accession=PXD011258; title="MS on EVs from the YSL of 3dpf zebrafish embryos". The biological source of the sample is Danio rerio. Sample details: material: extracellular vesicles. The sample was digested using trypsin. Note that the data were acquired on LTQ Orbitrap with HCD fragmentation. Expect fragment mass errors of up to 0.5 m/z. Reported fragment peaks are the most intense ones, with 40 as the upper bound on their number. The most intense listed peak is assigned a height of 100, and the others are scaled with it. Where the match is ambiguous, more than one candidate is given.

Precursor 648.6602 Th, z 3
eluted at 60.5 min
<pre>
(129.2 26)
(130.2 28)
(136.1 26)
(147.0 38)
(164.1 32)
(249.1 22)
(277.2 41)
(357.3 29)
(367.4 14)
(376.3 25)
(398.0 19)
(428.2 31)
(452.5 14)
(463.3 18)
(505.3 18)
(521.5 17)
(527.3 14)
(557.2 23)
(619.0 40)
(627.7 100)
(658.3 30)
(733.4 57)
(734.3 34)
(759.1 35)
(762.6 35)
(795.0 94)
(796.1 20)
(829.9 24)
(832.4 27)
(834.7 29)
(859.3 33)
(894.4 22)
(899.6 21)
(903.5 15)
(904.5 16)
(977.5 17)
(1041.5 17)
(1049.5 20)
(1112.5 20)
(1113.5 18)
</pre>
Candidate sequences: {"[Delta:H(2)C(2)]-HLVENNVAM[Oxidation]VHDDAPLK": "favoured"}
Assignments: 147.0 y(1); 357.3 y(3); 428.2 y(4); 658.3 y(6); 894.4 y(8); 1041.5 y(9); 521.5 y(9)++; 1112.5 y(10); 834.7 y(15)++; 164.1 b(1); 277.2 b(2); 376.3 b(3); 505.3 b(4); 733.4 b(6); 367.4 b(6)++; 832.4 b(7); 903.5 b(8); 452.5 b(8)++; 759.1 b(13)++; 899.6 b(16)++; 136.1 a(1); 249.1 a(2); 130.2 y(1)-NH3 or b(2)-H2O++; 734.3 b(6) 13C; 1113.5 y(10) 13C